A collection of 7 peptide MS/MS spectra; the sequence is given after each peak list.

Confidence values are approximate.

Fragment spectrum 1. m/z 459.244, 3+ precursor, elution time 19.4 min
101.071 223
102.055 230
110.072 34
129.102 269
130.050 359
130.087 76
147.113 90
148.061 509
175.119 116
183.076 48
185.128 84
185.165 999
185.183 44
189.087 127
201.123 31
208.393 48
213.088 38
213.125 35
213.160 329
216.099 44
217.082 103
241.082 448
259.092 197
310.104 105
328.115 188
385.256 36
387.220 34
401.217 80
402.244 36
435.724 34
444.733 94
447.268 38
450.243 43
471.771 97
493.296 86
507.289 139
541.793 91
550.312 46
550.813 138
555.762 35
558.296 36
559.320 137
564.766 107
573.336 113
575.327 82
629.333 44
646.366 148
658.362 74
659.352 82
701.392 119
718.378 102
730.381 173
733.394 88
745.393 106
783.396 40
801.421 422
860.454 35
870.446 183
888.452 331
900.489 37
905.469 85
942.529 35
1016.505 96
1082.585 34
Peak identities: 148.061 (y1), 213.160 (b2), 942.529 (b9), 471.771 (b9++), 507.289 (b10++), 130.050 (y1-H2O), 259.092 (y2-NH3), 1082.585 (b11-H2O), 185.165 (a2), 101.071 (Imm-Q), 102.055 (Imm-E)
Likeliest peptide: LVSKDRTAAASQE
Chance of being right: 90%
Matched intensity: 37%
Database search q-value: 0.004
Order not fixed by the main ion series: L1-V2, S3-A9, S11-Q12

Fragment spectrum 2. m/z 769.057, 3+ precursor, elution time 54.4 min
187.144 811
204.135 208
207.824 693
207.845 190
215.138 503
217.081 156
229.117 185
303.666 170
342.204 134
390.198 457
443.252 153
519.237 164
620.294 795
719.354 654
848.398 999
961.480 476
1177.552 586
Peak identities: 204.135 (y2), 390.198 (y4), 519.237 (y5), 620.294 (y6), 719.354 (y7), 848.398 (y8), 961.480 (y9), 1177.552 (y11), 215.138 (b2), 443.252 (b4), 187.144 (a2), 217.081 (internal SE), 229.117 (internal ID), 342.204 (internal LID)
Likeliest peptide: TLIDLVSESGISELEVTEGEGK
Chance of being right: 90%
Matched intensity: 86%
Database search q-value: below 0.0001
Order not fixed by the main ion series: T1-L2, I3-D4, L5-I11, S12-E13, G19-E20, G21-K22

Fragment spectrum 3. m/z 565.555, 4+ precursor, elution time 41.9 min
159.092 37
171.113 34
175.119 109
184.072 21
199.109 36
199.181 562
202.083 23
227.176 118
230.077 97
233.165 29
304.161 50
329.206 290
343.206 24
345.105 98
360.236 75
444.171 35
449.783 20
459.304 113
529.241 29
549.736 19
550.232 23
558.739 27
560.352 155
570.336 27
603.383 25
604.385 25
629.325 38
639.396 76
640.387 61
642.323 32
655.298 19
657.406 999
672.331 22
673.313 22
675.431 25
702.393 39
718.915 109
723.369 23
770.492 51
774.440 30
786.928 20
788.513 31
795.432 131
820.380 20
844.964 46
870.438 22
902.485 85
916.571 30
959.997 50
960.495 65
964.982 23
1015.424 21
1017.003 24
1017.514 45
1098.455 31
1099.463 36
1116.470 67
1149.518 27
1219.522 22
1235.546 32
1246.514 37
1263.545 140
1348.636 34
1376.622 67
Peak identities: 175.119 (y1), 360.236 (y3), 459.304 (y4), 560.352 (y5), 657.406 (y6), 329.206 (y6++), 770.492 (y7), 702.393 (y12++), 795.432 (y13++), 844.964 (y14++), 902.485 (y15++), 959.997 (y16++), 227.176 (b2), 343.206 (y3-NH3), 639.396 (y6-H2O), 199.181 (a2), 171.113 (internal PT-CO), 199.109 (internal PT), 202.083 (internal ND-CO), 230.077 (internal ND), 345.105 (internal NDD), 444.171 (internal NDDV), 159.092 (Imm-W), 960.495 (y16++ 13C)
Likeliest peptide: LINDDVWNRDTFIPTVGKR
Chance of being right: 99%
Matched intensity: 70%
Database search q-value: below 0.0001
Order not fixed by the main ion series: N8-F12, G17-K18

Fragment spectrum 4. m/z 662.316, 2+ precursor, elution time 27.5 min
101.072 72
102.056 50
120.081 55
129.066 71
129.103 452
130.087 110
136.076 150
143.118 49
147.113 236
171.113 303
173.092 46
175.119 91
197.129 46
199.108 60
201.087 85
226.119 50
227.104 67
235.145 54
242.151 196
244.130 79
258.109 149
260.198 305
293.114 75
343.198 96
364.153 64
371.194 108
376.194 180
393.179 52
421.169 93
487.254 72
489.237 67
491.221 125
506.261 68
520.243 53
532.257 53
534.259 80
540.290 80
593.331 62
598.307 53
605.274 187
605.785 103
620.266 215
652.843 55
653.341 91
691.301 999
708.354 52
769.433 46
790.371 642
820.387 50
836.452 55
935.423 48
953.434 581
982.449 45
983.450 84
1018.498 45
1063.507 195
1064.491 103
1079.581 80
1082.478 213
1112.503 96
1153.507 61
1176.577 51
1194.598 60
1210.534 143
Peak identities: 175.119 (y1), 376.194 (y3), 491.221 (y4), 620.266 (y5), 691.301 (y6), 790.371 (y7), 953.434 (y8), 1082.478 (y9), 1153.507 (y10), 1210.534 (y11), 171.113 (b2), 242.151 (b3), 371.194 (b4), 534.259 (b5), 935.423 (y8-H2O), 143.118 (a2), 343.198 (a4), 506.261 (a5), 101.072 (internal GA-CO), 129.066 (internal GA), 173.092 (internal AE-CO), 201.087 (internal AE), 258.109 (internal GAE), 293.114 (internal EY), 364.153 (internal AEY), 102.056 (Imm-E), 136.076 (Imm-Y)
Likeliest peptide: LGAEYVAEDNSR
Chance of being right: 99%
Matched intensity: 59%
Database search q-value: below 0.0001
Order not fixed by the main ion series: N10-S11

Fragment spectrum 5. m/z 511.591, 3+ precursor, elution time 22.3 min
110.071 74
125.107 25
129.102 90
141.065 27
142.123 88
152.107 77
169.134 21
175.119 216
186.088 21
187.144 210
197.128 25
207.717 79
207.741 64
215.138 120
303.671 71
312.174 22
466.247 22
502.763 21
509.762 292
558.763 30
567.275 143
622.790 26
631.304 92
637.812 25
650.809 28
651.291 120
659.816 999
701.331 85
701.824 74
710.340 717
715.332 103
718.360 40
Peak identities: 175.119 (y1), 312.174 (y2), 718.360 (y6), 466.247 (y8++), 509.762 (y9++), 567.275 (y10++), 631.304 (y11++), 659.816 (y12++), 710.340 (y13++), 215.138 (b2), 701.331 (y6-NH3), 558.763 (y10-NH3++), 622.790 (y11-NH3++), 650.809 (y12-H2O++), 701.824 (y13-NH3++), 197.128 (b2-H2O), 187.144 (a2), 186.088 (internal GQ), 110.071 (Imm-H)
Likeliest peptide: LTGQDSGRGTFTHR
Chance of being right: 99%
Matched intensity: 80%
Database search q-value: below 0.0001
Order not fixed by the main ion series: G7-R8, G9-T12

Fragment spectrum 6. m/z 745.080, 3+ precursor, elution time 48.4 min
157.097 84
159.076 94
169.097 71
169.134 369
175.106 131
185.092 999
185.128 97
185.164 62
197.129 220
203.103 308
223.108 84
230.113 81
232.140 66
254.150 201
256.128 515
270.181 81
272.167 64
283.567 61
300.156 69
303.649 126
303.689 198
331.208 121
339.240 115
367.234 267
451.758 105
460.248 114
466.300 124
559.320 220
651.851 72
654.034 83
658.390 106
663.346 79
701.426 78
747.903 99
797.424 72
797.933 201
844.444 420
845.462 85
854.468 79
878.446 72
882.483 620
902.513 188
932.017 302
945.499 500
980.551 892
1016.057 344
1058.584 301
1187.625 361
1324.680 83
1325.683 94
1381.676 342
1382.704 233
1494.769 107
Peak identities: 232.140 (y2), 331.208 (y3), 460.248 (y4), 559.320 (y5), 658.390 (y6), 844.444 (y8), 945.499 (y9), 1058.584 (y10), 1187.625 (y11), 1324.680 (y12), 1494.769 (y14), 747.903 (y14++), 797.424 (y15++), 882.483 (y17++), 932.017 (y18++), 980.551 (y19++), 654.034 (y19+++), 1016.057 (y20++), 203.103 (b2), 845.462 (y16-NH3++), 185.092 (b2-H2O), 256.128 (b3-H2O), 175.106 (a2), 157.097 (internal VG), 159.076 (internal TG), 169.097 (internal AP), 169.134 (internal PV-CO), 197.129 (internal PV), 254.150 (internal PVG), 270.181 (internal VGL), 367.234 (internal PVGL), 466.300 (internal PVGLV), 1325.683 (y12 13C)
Likeliest peptide: TTAPVGLVLGHEITGEVVEVGR
Chance of being right: 99%
Matched intensity: 78%
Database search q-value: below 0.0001
Order not fixed by the main ion series: G6-L7, L9-G10, G15-E16, G21-R22

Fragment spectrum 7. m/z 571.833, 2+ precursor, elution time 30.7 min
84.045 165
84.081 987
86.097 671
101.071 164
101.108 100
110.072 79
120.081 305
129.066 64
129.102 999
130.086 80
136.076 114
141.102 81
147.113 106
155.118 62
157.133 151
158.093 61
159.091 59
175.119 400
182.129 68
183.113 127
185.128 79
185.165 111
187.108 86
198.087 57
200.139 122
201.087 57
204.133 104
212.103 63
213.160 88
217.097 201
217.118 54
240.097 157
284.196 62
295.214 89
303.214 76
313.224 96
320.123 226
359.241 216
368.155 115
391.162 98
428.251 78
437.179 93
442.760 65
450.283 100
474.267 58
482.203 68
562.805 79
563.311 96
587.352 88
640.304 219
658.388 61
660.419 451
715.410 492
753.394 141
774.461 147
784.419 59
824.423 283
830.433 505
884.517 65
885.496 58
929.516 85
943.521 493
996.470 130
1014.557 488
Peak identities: 175.119 (y1), 359.241 (y3), 474.267 (y4), 587.352 (y5), 658.388 (y6), 715.410 (y7), 830.433 (y8), 943.521 (y9), 1014.557 (y10), 200.139 (b2), 313.224 (b3), 428.251 (b4), 784.419 (b8), 158.093 (y1-NH3), 182.129 (b2-H2O), 183.113 (b2-NH3), 295.214 (b3-H2O), 101.108 (a1), 563.311 (precursor-NH3++), 84.081 (Imm-K-NH3), 86.097 (Imm-L/I)
Likeliest peptide: KAIDGAIDLAR
Chance of being right: 99%
Matched intensity: 47%
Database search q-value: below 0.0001
Order not fixed by the main ion series: L9-A10

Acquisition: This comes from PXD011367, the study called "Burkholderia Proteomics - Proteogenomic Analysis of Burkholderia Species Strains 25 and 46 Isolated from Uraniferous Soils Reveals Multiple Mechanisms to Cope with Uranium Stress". The specimen is from Burkholderia sp. H5.7(2011). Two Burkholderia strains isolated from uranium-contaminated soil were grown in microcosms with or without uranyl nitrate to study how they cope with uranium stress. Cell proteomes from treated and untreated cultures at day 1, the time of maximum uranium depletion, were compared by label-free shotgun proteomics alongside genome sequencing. Recorded for this sample: strain: SRS-46; genome: SAMN08567954; material: cells; treatment: uranyl nitrate; dose: 1000 µM uranium; time: 1 day; medium: 4 M medium with 0.04% yeast extract. The digestion used trypsin. MS used: Q Exactive.